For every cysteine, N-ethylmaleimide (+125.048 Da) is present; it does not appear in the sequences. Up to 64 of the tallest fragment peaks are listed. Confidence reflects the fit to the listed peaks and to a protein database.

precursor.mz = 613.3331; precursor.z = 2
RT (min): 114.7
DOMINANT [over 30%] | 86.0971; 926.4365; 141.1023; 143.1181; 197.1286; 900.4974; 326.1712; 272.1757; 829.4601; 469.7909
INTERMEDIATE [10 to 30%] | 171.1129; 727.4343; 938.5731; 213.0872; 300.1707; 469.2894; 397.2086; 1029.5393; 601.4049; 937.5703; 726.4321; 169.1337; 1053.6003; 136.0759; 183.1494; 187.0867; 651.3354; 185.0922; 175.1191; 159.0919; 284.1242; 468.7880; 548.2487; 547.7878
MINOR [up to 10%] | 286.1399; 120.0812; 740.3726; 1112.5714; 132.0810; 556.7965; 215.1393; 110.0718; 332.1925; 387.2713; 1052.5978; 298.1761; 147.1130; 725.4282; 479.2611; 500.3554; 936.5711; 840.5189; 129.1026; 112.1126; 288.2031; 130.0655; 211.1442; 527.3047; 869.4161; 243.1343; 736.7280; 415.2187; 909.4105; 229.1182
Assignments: none
Best match: not identified

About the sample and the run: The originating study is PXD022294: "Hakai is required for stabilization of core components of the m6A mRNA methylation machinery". Species of origin: Drosophila melanogaster. Experimental condition: strain: S2R+; material: cells; silac mix: Hakai knockdown (heavy) vs lacZ control knockdown (light), forward. The digesting enzyme was trypsin. MS/MS on Q Exactive Plus, fragmentation by HCD.